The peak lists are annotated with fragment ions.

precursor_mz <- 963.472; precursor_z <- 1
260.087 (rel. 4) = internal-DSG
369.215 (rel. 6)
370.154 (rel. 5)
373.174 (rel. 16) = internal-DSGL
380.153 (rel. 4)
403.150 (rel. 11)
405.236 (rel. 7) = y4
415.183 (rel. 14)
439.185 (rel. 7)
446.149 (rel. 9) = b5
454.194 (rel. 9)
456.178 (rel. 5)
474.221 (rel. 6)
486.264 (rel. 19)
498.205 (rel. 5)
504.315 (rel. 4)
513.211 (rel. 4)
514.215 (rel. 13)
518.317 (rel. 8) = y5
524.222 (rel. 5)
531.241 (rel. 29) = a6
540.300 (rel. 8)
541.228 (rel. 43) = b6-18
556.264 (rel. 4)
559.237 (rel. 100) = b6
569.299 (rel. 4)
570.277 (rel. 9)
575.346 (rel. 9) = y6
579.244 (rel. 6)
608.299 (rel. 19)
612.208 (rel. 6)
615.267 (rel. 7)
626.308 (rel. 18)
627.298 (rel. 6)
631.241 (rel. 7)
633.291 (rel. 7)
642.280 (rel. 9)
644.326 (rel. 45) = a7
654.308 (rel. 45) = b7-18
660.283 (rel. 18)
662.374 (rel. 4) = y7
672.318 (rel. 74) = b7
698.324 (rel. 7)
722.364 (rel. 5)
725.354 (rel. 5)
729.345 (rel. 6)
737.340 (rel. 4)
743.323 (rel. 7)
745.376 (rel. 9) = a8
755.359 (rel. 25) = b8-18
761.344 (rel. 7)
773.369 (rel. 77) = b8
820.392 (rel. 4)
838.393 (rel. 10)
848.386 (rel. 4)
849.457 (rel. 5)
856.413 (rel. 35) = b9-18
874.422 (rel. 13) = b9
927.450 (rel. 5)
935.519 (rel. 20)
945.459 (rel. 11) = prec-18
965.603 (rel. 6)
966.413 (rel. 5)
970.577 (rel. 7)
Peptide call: GEDSGLITTA
ID confidence: 99%
Alternatives: n/a
Modifications: none
Elemental formula: C39H66N10O18
Explained intensity: 62%
Bond coverage: 7 of 9
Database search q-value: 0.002
Organism: Homo sapiens
Precursor neutral mass: 962.465 Da

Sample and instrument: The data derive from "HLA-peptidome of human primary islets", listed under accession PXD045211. The sample was sourced from Homo sapiens. Sample details: material: pancreatic islets; clinical group: non-diabetic donor; treatment: none (untreated); extract: HLA class I-bound peptides (W6/32 immunoprecipitation). Protease digestion: not performed. MS/MS acquired on timsTOF SCP.